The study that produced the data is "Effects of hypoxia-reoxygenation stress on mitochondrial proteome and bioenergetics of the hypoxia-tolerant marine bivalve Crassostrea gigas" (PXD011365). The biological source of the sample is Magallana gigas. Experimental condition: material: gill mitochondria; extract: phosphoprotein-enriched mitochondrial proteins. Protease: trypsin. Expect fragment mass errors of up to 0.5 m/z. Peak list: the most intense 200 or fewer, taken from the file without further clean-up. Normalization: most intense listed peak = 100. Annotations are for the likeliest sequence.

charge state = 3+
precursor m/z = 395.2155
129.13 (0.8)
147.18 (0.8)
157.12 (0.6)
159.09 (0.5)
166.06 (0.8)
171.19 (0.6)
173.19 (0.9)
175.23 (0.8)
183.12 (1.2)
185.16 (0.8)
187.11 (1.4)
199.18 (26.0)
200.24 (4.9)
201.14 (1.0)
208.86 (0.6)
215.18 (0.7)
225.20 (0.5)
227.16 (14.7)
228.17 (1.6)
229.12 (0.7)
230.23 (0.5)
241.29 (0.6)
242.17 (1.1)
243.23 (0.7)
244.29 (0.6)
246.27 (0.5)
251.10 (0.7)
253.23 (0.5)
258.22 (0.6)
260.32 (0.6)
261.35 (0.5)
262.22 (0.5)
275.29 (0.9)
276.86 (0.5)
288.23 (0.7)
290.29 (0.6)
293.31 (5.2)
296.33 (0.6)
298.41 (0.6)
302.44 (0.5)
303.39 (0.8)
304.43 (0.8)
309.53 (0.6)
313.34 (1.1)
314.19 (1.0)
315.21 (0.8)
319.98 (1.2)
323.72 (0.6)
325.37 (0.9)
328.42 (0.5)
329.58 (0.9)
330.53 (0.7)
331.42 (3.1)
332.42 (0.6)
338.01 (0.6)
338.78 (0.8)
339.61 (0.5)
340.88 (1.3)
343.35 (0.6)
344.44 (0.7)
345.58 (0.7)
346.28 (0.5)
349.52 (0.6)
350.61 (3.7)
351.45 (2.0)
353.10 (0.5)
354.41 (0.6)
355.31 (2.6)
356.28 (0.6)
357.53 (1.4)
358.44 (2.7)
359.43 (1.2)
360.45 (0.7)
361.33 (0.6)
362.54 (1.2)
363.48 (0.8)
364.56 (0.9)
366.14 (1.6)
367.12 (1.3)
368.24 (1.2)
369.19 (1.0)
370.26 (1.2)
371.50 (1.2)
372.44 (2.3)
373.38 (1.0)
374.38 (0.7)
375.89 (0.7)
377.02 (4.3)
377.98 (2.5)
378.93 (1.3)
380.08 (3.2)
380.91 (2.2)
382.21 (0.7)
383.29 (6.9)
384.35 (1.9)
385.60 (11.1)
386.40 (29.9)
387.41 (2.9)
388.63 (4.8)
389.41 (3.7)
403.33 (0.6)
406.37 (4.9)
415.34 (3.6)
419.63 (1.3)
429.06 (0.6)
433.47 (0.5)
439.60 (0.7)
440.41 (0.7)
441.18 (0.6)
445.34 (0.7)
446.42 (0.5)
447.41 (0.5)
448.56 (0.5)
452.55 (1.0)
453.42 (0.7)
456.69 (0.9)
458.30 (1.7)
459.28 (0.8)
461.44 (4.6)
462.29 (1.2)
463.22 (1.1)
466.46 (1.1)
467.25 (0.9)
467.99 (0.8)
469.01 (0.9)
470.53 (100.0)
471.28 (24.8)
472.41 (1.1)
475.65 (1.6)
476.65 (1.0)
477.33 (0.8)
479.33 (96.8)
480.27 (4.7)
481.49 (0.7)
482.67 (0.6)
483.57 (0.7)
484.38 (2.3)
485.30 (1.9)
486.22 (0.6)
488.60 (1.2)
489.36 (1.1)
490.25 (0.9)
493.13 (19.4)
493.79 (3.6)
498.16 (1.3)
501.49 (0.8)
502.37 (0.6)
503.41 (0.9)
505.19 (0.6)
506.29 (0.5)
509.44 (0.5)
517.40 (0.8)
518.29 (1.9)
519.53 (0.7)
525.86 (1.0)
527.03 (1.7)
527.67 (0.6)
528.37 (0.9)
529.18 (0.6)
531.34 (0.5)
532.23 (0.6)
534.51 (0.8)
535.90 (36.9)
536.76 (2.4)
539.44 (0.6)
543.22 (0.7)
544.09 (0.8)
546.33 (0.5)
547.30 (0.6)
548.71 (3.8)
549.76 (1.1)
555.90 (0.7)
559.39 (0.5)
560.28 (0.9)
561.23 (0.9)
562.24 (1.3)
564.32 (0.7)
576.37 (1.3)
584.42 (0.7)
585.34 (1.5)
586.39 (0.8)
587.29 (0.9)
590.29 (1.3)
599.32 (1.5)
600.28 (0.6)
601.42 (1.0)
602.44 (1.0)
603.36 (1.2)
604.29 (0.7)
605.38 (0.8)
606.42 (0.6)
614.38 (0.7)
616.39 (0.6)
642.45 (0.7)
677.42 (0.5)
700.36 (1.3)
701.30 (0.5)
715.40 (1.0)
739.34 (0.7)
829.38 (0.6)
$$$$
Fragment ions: 372.44 y(3), 471.28 y(4), 406.37 y(7)²⁺, 470.53 y(8)²⁺, 227.16 y(2)-NH3 or b(2)-H2O, 472.41 y(4) iso1
Suggested sequence: DEQPKDVKPK
Probability: 30%